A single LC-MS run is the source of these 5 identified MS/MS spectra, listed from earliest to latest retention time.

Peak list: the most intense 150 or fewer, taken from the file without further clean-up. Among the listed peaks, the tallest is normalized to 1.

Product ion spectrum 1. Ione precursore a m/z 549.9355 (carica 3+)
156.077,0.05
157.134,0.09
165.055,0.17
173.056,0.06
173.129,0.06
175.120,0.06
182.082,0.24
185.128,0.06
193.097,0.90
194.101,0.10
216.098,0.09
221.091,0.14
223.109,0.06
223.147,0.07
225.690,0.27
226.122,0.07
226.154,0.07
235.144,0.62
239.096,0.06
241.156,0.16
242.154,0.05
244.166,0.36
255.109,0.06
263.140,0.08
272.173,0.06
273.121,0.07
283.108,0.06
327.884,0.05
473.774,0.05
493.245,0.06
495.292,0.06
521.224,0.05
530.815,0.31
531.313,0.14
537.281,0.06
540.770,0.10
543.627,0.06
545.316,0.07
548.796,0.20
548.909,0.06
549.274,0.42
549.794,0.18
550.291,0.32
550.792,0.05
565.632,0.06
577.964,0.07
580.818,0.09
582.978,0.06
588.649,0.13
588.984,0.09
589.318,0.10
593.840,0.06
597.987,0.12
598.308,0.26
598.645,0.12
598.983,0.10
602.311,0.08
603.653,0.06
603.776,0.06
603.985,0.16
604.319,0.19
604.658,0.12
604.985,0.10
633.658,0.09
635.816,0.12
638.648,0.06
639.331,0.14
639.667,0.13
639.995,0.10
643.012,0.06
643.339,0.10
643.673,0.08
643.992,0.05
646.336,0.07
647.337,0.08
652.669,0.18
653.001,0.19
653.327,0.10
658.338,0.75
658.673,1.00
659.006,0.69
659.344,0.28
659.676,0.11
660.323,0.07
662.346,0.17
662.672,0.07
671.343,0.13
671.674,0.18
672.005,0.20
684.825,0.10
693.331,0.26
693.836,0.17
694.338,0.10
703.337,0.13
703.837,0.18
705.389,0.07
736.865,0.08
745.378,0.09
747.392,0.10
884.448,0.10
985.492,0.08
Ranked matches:
#1 YVDGVETHTATTEPK: secure
Chemical formula: C71H110N18O27 | Specificity: one end was not made by the enzyme
Peak assignments:
- 226.154: y2-H2O
- 235.144: a2
- 244.166: y2
- 263.140: b2
- 493.245: y9^2
- 598.308: y11-H2O^2
- 635.816: y12^2
- 646.336: y6
- 684.825: y13-NH3^2
- 693.331: y13^2
- 693.836: y13^2 iso1
- 694.338: y13^2 iso2
- 747.392: y7
- 884.448: y8
- 985.492: y9

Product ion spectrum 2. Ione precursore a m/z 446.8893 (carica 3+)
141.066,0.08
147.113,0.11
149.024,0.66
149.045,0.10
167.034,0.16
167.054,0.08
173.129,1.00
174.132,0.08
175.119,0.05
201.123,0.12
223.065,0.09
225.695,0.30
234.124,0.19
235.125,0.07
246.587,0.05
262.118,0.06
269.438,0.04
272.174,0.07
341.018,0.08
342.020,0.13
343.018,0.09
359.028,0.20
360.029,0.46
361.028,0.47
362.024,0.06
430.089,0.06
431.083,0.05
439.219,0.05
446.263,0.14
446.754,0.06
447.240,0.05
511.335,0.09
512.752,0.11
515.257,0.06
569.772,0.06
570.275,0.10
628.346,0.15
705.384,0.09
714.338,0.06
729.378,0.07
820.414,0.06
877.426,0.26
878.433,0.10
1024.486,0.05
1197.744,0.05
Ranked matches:
#1 SINFGDTEEAKK: secure
Chemical formula: C57H91N15O22 | Specificity: one end was not made by the enzyme
Peak assignments:
- 147.113: y1
- 173.129: a2
- 174.132: a2 iso1
- 201.123: b2
- 439.219: y8^2
- 512.752: y9^2
- 569.772: y10^2
- 705.384: y6
- 820.414: y7
- 877.426: y8
- 878.433: y8 iso1
- 1024.486: y9

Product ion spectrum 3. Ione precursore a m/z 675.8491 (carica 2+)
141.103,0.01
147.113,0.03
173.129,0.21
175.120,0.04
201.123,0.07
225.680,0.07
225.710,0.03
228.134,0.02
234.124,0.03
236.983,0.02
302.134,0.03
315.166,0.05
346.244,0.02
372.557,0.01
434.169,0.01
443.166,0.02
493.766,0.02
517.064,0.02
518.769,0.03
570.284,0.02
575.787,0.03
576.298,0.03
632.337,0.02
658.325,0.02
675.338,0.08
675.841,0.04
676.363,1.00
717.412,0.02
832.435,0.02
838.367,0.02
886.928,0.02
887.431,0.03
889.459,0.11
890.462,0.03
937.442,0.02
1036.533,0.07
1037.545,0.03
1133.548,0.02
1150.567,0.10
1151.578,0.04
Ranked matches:
#1 SINFGDIEEAKK: secure
Chemical formula: C59H95N15O21 | Specificity: one end was not made by the enzyme
Peak assignments:
- 147.113: y1
- 173.129: a2
- 201.123: b2
- 228.134: int. IN
- 315.166: b3
- 346.244: y3
- 434.169: int. NFGD
- 518.769: y9^2
- 575.787: y10^2
- 632.337: y11^2
- 717.412: y6
- 832.435: y7
- 889.459: y8
- 890.462: y8 iso1
- 1036.533: y9
- 1037.545: y9 iso1
- 1133.548: y10-NH3
- 1150.567: y10
- 1151.578: y10 iso1

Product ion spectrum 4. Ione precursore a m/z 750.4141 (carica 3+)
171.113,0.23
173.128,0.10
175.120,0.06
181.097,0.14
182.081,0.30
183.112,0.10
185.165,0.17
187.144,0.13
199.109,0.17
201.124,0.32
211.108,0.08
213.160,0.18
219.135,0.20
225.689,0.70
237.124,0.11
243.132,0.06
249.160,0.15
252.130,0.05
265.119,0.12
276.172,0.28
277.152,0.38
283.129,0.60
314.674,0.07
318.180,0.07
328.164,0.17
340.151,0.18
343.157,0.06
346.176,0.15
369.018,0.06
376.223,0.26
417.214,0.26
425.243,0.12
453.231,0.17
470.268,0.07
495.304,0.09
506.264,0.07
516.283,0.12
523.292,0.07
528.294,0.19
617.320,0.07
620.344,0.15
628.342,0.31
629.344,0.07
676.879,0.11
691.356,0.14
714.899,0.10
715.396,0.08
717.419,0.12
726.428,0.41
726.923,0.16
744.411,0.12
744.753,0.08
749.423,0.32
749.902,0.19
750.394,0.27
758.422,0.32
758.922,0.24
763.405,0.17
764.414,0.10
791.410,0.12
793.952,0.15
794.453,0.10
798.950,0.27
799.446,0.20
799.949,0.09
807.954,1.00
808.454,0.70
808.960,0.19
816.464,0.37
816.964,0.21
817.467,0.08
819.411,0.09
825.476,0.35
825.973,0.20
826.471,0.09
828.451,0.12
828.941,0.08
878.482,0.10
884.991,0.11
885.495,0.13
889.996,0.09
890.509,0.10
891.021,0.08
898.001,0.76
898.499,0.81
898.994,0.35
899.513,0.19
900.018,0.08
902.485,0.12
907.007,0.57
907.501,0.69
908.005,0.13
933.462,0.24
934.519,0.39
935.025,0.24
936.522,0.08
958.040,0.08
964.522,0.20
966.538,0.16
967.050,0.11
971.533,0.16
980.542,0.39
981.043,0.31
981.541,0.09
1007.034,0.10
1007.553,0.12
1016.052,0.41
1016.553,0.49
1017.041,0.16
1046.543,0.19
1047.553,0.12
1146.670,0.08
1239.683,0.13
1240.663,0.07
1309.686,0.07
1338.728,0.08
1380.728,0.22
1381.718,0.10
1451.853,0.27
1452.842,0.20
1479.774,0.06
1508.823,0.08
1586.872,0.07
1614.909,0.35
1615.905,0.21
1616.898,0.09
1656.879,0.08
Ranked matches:
#1 YLVFKPLREPGQSVPTFAVT: secure
Chemical formula: C107H165N25O28 | Specificity: one end was not made by the enzyme
Peak assignments:
- 201.124: y2-H2O
- 219.135: y2
- 249.160: a2
- 277.152: b2
- 318.180: int. FAV
- 328.164: int. PTF-H2O
- 346.176: int. PTF
- 376.223: b3
- 417.214: int. PTFA
- 516.283: int. PTFAV
- 523.292: b4
- 714.899: b12^2
- 715.396: b12^2 iso1
- 744.411: precursor-H2O^3
- 758.422: b13^2
- 758.922: b13^2 iso1
- 791.410: y15-NH3^2
- 798.950: b14-H2O^2
- 799.446: b14-H2O^2 iso1
- 799.949: b14-H2O^2 iso2
- 807.954: b14^2
- 808.454: b14^2 iso1
- 808.960: b14^2 iso2
- 898.001: b16-H2O^2
- 898.499: b16-H2O^2 iso1
- 898.994: b16-H2O^2 iso2
- 907.007: b16^2
- 907.501: b16^2 iso1
- 908.005: b16^2 iso2
- 971.533: b17-H2O^2
- 980.542: b17^2
- 981.043: b17^2 iso1
- 981.541: b17^2 iso2
- 1007.553: b18-NH3^2
- 1016.052: b18^2
- 1016.553: b18^2 iso1
- 1146.670: b9
- 1614.909: b14
- 1615.905: b14 iso1
- 1616.898: b14 iso2

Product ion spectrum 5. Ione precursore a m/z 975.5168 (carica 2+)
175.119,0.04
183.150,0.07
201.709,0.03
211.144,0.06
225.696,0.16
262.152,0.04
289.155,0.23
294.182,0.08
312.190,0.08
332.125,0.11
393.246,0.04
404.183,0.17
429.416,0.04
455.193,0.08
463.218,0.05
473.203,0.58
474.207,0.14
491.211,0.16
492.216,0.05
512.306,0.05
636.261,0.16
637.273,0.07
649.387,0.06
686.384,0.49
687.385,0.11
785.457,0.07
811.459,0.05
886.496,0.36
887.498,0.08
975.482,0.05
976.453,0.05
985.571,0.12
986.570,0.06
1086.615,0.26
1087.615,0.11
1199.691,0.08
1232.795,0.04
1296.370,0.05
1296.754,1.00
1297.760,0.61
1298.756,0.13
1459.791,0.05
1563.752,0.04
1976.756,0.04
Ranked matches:
#1 (+27.99)-LFDSYPITVTVPEVVSR: probable
Chemical formula: C90H140N20O28
Peak assignments:
- 175.119: y1
- 183.150: int. PI-CO
- 211.144: int. PI
- 262.152: y2
- 289.155: b2
- 294.182: int. PIT-H2O
- 312.190: int. PIT
- 404.183: b3
- 463.218: a4
- 473.203: b4-H2O
- 474.207: b4-H2O iso1
- 491.211: b4
- 492.216: b4 iso1
- 512.306: int. PITVT
- 636.261: b5-H2O
- 686.384: y6
- 687.385: y6 iso1
- 785.457: y7
- 886.496: y8
- 887.498: y8 iso1
- 985.571: y9
- 986.570: y9 iso1
- 1086.615: y10
- 1087.615: y10 iso1
- 1199.691: y11
- 1296.754: y12
- 1297.760: y12 iso1
- 1298.756: y12 iso2

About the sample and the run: Protease for the digest: trypsin. MS/MS on Orbitrap Exploris 240, fragmentation by HCD.